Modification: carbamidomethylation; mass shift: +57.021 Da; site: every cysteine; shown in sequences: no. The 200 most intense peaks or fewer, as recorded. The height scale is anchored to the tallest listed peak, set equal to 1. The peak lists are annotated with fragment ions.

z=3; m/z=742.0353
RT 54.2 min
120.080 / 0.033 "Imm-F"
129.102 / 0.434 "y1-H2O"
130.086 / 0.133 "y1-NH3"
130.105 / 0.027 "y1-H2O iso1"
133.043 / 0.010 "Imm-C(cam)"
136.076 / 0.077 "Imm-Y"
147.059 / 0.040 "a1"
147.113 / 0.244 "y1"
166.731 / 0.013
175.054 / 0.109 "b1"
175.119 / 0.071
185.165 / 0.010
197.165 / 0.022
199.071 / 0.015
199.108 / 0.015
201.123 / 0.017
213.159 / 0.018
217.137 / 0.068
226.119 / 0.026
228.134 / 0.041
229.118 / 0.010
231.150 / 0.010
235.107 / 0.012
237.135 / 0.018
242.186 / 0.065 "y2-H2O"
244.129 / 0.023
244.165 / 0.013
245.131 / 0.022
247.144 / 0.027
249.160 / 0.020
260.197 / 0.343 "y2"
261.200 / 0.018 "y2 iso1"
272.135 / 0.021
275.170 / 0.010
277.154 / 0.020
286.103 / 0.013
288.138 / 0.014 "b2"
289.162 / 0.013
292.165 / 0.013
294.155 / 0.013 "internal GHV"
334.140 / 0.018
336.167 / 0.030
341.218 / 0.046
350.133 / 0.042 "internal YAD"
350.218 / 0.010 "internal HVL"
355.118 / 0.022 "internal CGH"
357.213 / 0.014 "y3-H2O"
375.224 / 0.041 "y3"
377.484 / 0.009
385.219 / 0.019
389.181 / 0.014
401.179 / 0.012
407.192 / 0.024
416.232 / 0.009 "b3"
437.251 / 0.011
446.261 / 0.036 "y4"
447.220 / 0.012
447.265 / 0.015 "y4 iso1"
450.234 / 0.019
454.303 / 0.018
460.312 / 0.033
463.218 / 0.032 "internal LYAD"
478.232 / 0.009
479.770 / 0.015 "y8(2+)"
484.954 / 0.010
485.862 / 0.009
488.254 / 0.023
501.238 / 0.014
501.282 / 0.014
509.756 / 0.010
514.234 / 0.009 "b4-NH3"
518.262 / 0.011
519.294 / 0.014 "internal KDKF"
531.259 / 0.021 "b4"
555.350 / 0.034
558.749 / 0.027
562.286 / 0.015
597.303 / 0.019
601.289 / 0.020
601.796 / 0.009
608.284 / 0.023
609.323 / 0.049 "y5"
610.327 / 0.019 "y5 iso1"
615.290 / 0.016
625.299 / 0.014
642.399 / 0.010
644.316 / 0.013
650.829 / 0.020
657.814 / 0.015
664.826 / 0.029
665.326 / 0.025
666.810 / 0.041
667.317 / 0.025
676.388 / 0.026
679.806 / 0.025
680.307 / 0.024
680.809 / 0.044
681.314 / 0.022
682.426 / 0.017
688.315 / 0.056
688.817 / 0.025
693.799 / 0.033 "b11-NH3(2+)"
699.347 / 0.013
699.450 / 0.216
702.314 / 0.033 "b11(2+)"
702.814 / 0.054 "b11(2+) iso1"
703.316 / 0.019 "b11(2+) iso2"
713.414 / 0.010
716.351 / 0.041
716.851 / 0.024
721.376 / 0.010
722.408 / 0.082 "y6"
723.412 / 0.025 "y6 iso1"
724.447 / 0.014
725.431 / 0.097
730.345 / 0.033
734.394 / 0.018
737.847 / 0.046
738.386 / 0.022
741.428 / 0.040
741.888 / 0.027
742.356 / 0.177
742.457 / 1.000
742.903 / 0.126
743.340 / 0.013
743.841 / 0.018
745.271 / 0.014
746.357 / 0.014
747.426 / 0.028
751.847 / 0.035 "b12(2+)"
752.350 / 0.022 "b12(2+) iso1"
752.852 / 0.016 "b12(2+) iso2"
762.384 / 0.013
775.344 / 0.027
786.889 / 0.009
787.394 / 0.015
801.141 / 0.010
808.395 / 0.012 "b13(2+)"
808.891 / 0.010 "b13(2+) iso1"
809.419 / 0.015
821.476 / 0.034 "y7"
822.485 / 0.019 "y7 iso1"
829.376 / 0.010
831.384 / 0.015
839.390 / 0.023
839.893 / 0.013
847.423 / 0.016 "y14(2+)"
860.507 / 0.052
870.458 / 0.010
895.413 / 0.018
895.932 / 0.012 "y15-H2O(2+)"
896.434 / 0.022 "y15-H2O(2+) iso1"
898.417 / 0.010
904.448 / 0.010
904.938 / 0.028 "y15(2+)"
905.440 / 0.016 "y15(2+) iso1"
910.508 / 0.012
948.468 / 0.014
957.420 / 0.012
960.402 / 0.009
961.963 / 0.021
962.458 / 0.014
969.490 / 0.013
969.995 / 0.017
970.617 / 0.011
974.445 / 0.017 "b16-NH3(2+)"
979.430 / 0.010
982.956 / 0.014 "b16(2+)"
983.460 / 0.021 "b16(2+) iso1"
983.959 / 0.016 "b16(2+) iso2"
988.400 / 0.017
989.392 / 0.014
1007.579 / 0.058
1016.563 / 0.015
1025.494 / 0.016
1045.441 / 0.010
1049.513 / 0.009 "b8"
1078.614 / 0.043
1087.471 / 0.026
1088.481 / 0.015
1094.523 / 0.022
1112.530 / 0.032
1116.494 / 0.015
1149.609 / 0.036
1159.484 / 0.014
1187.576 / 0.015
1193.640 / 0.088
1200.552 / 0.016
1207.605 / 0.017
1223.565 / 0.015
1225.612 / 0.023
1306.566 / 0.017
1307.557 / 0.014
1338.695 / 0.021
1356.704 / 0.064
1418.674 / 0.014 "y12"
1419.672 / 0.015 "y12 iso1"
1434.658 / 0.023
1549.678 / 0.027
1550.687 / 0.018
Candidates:
- (carb)-MLKDKFNECGHVLYADIK: 99%
PTMs: carbamylation on the N-terminus
Elemental formula: C98H154N26O29S2
Precursor error: +1.1 ppm
Bond coverage: 14 of 17
Order taken from the database: K5-F6, N7-E8, C9-G10

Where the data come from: The sample under study is from Homo sapiens. Sample conditions: clinical group: histologically normal; time: fetal; material: ovary; extract: basic reversed-phase peptide fractionation; method: basic reversed-phase fractionation, LTQ Orbitrap Elite; fraction: 21. Proteins were cut into peptides with trypsin. Fragmentation method: HCD.